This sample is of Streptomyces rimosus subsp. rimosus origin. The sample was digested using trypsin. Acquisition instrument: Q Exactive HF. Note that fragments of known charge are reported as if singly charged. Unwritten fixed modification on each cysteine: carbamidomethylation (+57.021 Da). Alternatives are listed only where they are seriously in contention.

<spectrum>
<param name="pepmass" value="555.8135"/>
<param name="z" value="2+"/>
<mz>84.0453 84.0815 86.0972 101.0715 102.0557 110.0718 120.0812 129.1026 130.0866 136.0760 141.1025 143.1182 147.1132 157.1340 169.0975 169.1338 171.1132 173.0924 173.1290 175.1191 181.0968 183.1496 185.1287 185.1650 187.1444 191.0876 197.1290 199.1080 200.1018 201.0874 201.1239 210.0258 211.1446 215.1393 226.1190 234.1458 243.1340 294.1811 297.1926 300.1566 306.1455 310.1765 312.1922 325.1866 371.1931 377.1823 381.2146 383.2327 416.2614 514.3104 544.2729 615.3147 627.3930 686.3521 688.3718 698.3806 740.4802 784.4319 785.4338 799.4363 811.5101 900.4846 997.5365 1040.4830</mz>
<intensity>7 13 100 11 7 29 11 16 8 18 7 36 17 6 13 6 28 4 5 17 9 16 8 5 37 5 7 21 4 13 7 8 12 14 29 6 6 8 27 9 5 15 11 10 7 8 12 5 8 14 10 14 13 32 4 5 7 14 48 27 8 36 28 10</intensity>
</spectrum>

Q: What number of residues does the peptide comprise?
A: Number of residues: 10.

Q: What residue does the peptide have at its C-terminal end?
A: K (lysine).

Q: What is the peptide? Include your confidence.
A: LPTIAAYAYK
Confidence: confident, 99%
Could also be: none close

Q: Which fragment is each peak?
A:
84.08  imm K-17
86.10  imm L/I
129.10  y1-18
130.09  y1-17
136.08  imm Y
147.11  y1
183.15  a2
211.14  b2
294.18  b3-18
306.15  int AAY
310.18  y2
312.19  b3
377.18  int AAYA
381.21  y3
383.23  int PTIA
544.27  y4
615.31  y5
686.35  y6
799.44  y7
900.48  y8
997.54  y9

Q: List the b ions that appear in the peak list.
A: b2 and b3.